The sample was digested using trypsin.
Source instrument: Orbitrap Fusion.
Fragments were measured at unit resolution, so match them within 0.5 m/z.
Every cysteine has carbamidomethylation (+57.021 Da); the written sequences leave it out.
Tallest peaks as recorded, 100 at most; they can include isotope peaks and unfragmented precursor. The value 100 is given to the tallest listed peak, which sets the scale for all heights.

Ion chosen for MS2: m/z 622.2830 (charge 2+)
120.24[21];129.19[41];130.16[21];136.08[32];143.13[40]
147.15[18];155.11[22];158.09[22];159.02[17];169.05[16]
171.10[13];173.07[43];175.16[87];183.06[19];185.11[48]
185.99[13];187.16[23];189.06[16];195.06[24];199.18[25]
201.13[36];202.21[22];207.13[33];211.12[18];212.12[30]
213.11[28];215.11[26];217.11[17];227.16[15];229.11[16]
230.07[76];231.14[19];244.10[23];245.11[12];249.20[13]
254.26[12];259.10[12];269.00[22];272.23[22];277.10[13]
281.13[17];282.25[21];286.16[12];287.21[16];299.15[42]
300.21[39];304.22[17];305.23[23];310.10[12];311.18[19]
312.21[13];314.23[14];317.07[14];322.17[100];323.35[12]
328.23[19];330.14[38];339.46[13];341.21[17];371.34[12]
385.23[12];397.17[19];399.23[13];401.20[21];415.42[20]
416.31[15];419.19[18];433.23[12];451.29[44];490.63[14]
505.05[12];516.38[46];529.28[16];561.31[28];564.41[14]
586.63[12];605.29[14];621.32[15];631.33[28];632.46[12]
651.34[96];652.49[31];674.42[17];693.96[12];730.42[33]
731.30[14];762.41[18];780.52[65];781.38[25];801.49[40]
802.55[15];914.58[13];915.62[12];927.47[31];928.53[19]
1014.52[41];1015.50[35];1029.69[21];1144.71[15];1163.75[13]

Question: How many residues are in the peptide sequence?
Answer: It has 10 residues.

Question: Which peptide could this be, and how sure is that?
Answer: {"DNSFESLEFR": "99%"}

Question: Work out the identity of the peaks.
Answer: Imm-F 120.24, y1-NH3 158.09, y1 175.16, b2-H2O 212.12, b2 230.07, b3-H2O 299.15, y2-H2O 304.22, b3 317.07, y2 322.17, y3-H2O 433.23, y3 451.29, y4 564.41, y5 651.34, y5+i 652.49, y6-H2O 762.41, y6 780.52, y6+i 781.38, y7 927.47, y7+i 928.53, y8 1014.52

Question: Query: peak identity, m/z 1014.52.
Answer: At m/z 1014.52: y8, corresponding to the last 8 residues (SFESLEFR), charge 1+.

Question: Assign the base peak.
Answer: m/z 322.17 is assigned as y2, that is, the last 2 residues (FR), charge 1+.